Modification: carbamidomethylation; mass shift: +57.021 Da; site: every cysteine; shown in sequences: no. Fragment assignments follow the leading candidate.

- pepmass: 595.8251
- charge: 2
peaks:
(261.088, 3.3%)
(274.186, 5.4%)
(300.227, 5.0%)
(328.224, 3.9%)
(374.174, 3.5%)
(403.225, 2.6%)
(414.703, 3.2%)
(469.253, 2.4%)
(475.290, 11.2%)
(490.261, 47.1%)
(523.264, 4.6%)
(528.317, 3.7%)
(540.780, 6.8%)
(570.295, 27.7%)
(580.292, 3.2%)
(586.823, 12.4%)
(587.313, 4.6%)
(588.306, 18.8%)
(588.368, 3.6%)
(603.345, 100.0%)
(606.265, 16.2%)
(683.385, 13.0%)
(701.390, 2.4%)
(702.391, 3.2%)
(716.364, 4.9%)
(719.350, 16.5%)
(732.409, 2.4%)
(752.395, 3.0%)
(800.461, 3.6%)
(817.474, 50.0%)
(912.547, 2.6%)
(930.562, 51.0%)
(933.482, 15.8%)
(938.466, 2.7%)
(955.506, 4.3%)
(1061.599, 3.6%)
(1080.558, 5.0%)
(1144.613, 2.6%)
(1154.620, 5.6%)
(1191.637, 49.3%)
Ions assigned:
b2: 261.09
y2: 274.19
int LK(hib)-CO: 300.23
int LK(hib): 328.22
b3: 374.17
y3: 403.23
y4: 490.26
b4-H2O: 570.30
precursor-H2O^2: 586.82
precursor-NH3^2: 587.31
b4: 588.31
y5: 603.35
b5-H2O: 683.39
b5: 701.39
y6: 817.47
y7-H2O: 912.55
y7: 930.56
y8: 1061.60
Candidate: EMLK(hib)LSEVR
ID confidence: very likely
Modifications: hydroxyisobutyrylation on K4; Elemental formula: C51H91N13O17S; Calculated monoisotopic mass: 1189.6377 Da; Backbone bonds with an ion: 7 of 8; Organism: Mus musculus; Order not shown by the fragments: V8-R9

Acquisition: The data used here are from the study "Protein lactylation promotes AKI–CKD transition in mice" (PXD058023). The sample under study is from Mus musculus. Conditions of this sample: material: kidney. Enzyme: trypsin. The data come from timsTOF Pro. These are deconvoluted peaks, so an ion of higher charge, the precursor included, can appear at its 1+ m/z.